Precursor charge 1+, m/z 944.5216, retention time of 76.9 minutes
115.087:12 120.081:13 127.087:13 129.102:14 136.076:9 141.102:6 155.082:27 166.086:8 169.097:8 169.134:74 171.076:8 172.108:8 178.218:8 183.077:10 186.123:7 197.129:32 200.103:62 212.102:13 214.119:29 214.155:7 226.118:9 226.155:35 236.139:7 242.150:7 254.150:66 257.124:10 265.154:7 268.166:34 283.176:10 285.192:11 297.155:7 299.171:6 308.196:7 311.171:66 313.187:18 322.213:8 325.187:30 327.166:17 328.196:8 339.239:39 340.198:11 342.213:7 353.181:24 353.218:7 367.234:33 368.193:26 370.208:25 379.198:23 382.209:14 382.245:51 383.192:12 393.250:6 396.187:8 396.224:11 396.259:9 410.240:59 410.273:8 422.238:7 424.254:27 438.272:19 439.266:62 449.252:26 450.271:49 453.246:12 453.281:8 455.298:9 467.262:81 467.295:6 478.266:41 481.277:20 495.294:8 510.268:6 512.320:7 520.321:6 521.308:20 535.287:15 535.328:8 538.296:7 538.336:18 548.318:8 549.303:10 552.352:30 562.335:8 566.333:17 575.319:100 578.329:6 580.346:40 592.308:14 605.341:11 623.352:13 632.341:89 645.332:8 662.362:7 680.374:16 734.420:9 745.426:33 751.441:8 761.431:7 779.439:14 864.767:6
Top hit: AQLGPVGGVF (confidence 0.99)
Chemical formula: C44H69N11O12
Theoretical neutral mass: 943.5127 Da
Bonds covered: 8 of 9
From protein: Fatty acid synthase (FASN, P49327)
Protein positions: 1960-1969
Taxon: Homo sapiens
Precursor neutral mass: 943.514 Da
Order not fixed by the main ion series: A1-Q2
Annotated peaks:
166.086,y1
265.154,y2
379.198,y4
478.266,y5
575.319,y6
632.341,y7
745.426,y8
200.103,b2
313.187,b3
370.208,b4
467.262,b5
566.333,b6
623.352,b7
680.374,b8
779.439,b9
449.252,b5-H2O
548.318,b6-H2O
549.303,b6-NH3
605.341,b7-H2O
662.362,b8-H2O
761.431,b9-H2O
172.108,a2
285.192,a3
342.213,a4
439.266,a5
538.336,a6
751.441,a9
214.119,int(VGG)
254.150,int(GPV)
268.166,int(LGP)
299.171,int(QLG)
311.171,int(GPVG)
367.234,int(LGPV)
396.224,int(QLGP)
410.240,int(PVGGV)
120.081,imm F

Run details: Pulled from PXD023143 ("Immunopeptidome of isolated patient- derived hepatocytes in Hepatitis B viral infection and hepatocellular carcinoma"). The origin of the sample is Homo sapiens. Sample conditions: extract: HLA-I bound peptides (immunoprecipitation). Data were acquired on peptides that had not been treated with a protease. Peptides were fragmented with HCD and the spectra were recorded on Orbitrap Fusion Lumos.